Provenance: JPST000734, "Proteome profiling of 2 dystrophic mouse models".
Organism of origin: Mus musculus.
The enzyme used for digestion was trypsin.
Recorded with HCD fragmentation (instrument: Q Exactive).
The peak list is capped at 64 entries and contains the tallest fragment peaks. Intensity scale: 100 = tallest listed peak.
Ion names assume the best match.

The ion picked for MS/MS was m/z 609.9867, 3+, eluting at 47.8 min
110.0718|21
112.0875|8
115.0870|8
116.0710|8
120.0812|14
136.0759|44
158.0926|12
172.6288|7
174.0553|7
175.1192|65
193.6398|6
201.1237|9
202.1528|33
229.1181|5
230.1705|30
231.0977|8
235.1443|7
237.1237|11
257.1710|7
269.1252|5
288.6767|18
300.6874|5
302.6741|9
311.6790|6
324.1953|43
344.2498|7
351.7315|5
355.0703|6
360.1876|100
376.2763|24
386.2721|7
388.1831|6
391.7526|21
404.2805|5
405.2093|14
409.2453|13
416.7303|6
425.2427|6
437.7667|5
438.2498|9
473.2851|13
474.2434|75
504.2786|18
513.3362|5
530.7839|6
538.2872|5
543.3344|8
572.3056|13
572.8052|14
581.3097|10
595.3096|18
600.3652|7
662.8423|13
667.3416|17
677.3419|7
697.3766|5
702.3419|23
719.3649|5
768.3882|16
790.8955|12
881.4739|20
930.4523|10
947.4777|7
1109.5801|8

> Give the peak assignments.
112.0875,imm(R-NH3)
136.0759,imm(Y)
158.0926,y1-NH3
175.1192,y1
193.6398,b1^2+
201.1237,int VT
229.1181,int DL
230.1705,cleaved tag
231.0977,int TE
302.6741,b2^2+
360.1876,b3^2+
386.2721,b1
388.1831,y3-NH3
405.2093,y3
416.7303,b4^2+
474.2434,b5^2+
504.2786,y4
530.7839,b6^2+
572.3056,b7-H2O^2+
572.8052,b7-H2O^2+ isotope
581.3097,b7^2+
662.8423,b8^2+
667.3416,y5
702.3419,b3-NH3
719.3649,b3
768.3882,y6
881.4739,y7
930.4523,b5-NH3
947.4777,b5
1109.5801,y9

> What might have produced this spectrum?
[+229.1629]-RW[+31.9898]DLDLTYVTER, probability 0.90

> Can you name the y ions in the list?
y1, y3, y4, y5, y6, y7 and y9.

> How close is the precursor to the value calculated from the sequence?
Theory gives m/z 609.9861; the error is then +0.9 ppm.

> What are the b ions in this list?
b1, b2, b3, b4, b5, b6, b7 and b8.